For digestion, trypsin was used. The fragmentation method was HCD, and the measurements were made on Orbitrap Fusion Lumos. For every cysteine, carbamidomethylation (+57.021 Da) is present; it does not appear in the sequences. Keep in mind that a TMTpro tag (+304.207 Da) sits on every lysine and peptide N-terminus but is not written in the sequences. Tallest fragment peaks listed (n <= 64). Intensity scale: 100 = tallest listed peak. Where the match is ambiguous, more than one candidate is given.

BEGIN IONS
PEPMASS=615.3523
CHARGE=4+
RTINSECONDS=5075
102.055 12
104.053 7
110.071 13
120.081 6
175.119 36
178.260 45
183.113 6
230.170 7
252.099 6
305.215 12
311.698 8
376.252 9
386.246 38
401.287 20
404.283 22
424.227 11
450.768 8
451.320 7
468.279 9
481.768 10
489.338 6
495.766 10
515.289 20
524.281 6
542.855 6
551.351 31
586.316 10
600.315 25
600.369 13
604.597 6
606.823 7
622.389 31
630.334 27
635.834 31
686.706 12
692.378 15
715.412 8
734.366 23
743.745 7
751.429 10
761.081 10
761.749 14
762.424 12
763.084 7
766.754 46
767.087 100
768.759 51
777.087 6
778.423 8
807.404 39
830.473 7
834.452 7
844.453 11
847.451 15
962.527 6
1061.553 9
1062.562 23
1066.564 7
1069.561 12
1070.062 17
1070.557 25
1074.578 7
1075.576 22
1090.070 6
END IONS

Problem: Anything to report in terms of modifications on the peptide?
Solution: No, none to report.

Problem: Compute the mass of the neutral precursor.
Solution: Evaluating 4 × (m/z − 1.00728) gives 2457.380 Da.

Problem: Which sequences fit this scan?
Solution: FSLKDTEEEVRDIIR
Probability correct: 99%

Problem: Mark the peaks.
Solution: {"102.055": "immonium E", "120.081": "immonium F", "175.119": "y1", "305.215": "tag ion", "386.246": "y6++", "401.287": "y3", "450.768": "y7++", "515.289": "y8++", "542.855": "b4++", "600.369": "b5++", "630.334": "y10++", "686.706": "b12+++", "715.412": "b7++", "844.453": "b9++"}

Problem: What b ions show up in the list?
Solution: b4, b5, b7, b9 and b12.